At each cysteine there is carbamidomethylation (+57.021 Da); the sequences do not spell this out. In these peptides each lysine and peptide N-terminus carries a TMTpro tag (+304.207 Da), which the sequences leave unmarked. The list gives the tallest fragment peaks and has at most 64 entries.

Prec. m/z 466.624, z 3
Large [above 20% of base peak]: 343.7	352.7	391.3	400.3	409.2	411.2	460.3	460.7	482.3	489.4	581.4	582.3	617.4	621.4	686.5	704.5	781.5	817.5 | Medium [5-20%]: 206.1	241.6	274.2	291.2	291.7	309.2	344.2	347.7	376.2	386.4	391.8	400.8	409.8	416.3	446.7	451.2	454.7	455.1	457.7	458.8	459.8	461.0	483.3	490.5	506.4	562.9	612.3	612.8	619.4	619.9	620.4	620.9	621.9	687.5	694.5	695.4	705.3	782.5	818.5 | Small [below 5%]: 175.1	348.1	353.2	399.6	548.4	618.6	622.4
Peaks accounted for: y1 +R (175.1); y2 +V (274.2); y3 +H (411.2); y3++ (206.1); y4 +A (482.3); y4++ (241.6); y5 +V (581.4); y5++ (291.2); y6 +L (694.5); y6++ (347.7); y7 +S (781.5); y7++ (391.3); b1 +A (376.2); b2 +L (489.4); b3 +Q (617.4); b4 +S (704.5); b5 +L (817.5); b5++ (409.2); b6++ +V (458.8); b8++ +AH (562.9); b9++ +V (612.3); b4-H2O (686.5); b5-H2O++ (400.3); parent-H2O+++ (460.7); y4 M+1 (483.3); b2 M+1 (490.5); y5 M+1 (582.3); b3 M+1 (618.6); y6 M+1 (695.4); b4 M+1 (705.3); y7 M+1 (782.5); b5 M+1 (818.5)
Best hit: ALQSLVAHVR
Match probability: 99%
PTMs: only the fixed ones | Formula: C56[13C]7H109N17[15N]2O16 | Theoretical neutral mass: 1396.8475 Da | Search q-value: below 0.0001 | From protein: DUF5063 domain-containing protein (KY5_4285, A0A291QCW3) | Location: 166-175 | Precursor neutral mass: 1396.850 Da | Order not shown by the fragments: none

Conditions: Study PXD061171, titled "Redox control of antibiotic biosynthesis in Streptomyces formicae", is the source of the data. Sample source (organism): Streptomyces formicae. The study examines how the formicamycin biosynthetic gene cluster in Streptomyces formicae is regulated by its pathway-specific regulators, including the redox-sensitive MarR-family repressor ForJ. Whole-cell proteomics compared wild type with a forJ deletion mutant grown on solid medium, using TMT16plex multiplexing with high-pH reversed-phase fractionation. The sample: material: whole-cell biomass; medium: SFM agar; time: 5 days growth. Proteolysis: trypsin. MS2 spectra: CID, acquired on Orbitrap Eclipse. Fragment masses are of low resolution, good to about 0.5 m/z.